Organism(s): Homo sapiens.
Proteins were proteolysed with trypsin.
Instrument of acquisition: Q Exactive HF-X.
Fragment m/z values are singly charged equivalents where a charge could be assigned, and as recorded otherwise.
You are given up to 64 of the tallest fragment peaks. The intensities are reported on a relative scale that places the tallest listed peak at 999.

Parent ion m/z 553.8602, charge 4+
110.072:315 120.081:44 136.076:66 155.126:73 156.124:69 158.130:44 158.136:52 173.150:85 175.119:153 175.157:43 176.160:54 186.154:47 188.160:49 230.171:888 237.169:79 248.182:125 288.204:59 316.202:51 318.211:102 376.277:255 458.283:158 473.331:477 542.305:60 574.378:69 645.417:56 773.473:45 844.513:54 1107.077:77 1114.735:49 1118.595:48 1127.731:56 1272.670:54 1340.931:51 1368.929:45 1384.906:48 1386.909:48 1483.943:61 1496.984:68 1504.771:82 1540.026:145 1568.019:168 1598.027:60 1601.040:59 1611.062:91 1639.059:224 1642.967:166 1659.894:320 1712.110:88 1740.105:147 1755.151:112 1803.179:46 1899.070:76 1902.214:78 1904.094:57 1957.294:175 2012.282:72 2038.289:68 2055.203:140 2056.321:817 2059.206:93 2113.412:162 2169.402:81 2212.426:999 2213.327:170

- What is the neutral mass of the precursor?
  Evaluating 4 × (m/z − 1.00728) gives 2211.412 Da.

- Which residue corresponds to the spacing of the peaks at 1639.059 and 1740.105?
  gap=101.046; residue=threonine (T); residue mass=101.048

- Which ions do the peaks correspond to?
  whole tag	230.171
y2++	237.169
y1+	376.277
b1+	458.283
y2+	473.331
y3+	574.378
y4+	645.417
y6+	773.473
y7+	844.513
a5+	1340.931
b5+	1368.929
b7+	1496.984
a8+	1540.026
b8+	1568.019
a9+	1611.062
b9+	1639.059
a10+	1712.110
b10+	1740.105
y11+	1755.151
parent+	2212.426

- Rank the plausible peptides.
  1. [TMT6plex]-K[Succinyl]PK[TMT6plex]K[TMT6plex]VAGAATPK[TMT6plex]: 90%

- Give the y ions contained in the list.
  y1, y2, y3, y4, y6, y7 and y11.